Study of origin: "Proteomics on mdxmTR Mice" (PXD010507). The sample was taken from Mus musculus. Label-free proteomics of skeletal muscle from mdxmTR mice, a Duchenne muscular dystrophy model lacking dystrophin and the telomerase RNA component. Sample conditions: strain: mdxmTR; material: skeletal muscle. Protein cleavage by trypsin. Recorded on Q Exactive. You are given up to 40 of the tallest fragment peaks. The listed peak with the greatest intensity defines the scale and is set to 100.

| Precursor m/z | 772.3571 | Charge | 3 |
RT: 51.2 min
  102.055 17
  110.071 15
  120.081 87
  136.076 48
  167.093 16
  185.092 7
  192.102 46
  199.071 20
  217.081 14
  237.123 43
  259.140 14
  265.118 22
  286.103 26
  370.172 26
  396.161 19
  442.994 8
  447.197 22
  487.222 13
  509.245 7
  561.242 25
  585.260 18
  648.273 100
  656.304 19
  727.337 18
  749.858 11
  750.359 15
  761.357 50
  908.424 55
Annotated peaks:
ion	m/z
y3+ +H(cam)AY	447.197
y4+ +N	561.242
y5+ +S	648.273
y6+ +I	761.357
y7+ +F	908.424
b2+ +YT	265.118
a2+	237.123
int PS	185.092
int SE-H2O	199.071
int SE	217.081
int PSGQ	370.172
int SNH(cam)	396.161
int ISNH(cam)	509.245
E immonium	102.055
H immonium	110.071
F immonium	120.081
Y immonium	136.076
Ranked matches:
1) YTPSGQSGAAASESLFISNH(cam)AY [weak]